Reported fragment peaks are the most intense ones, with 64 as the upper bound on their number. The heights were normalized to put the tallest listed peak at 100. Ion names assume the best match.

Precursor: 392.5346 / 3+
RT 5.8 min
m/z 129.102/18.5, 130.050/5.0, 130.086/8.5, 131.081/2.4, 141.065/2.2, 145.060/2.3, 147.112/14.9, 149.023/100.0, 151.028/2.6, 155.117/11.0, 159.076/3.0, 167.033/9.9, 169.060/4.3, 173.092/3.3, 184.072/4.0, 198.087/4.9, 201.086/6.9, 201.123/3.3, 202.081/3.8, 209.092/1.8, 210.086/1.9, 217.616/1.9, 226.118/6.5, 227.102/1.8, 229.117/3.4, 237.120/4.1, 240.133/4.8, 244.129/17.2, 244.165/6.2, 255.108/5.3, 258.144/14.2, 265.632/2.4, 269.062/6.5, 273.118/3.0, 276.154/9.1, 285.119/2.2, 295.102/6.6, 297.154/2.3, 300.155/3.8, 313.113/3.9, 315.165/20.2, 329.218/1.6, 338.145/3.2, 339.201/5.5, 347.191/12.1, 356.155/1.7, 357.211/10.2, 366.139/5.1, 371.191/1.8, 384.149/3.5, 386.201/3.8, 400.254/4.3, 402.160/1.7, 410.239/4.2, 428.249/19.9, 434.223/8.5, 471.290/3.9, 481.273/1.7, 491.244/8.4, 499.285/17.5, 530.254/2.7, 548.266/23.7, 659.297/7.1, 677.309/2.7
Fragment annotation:
m/z 147.112: y1 +K
m/z 276.154: y2 +E
m/z 347.191: y3 +A
m/z 434.223: y4 +S
m/z 217.616: y4++
m/z 491.244: y5 +G
m/z 548.266: y6 +G
m/z 677.309: y7 +E
m/z 244.129: b2 +KD
m/z 357.211: b3 +I
m/z 428.249: b4 +A
m/z 499.285: b5 +A
m/z 129.102: y1-H2O
m/z 130.086: y1-NH3
m/z 258.144: y2-H2O
m/z 237.120: y5-H2O++
m/z 530.254: y6-H2O
m/z 265.632: y6-H2O++
m/z 659.297: y7-H2O
m/z 226.118: b2-H2O
m/z 227.102: b2-NH3
m/z 339.201: b3-H2O
m/z 410.239: b4-H2O
m/z 481.273: b5-H2O
m/z 329.218: a3
m/z 400.254: a4
m/z 471.290: a5
m/z 131.081: internal SA-CO
m/z 141.065: internal SA-H2O
m/z 145.060: internal GS
m/z 159.076: internal SA
m/z 173.092: internal AE-CO
m/z 184.072: internal GGS-H2O
m/z 201.086: internal AE
m/z 201.123: internal DI-CO
m/z 202.081: internal GGS
m/z 229.117: internal DI
m/z 273.118: internal GGSA
m/z 300.155: internal DIA
m/z 371.191: internal DIAA
Matches: {"KDIAAEGGSAEK": "99%"}
Elemental formula: C48H82N14O20; Theoretical neutral mass: 1174.5830 Da; Precursor mass error: -0.9 ppm; Specificity: one end was not made by the enzyme

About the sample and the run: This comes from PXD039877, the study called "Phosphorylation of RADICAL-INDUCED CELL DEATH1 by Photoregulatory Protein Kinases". The material is from Arabidopsis thaliana. Experimental condition: material: recombinant GST-RCD1 protein; treatment: in vitro kinase assay with GST-PPK3; extract: TiO2 phosphopeptide enrichment. Enzymatic digestion was performed using trypsin. Instrument: Q Exactive HF, HCD.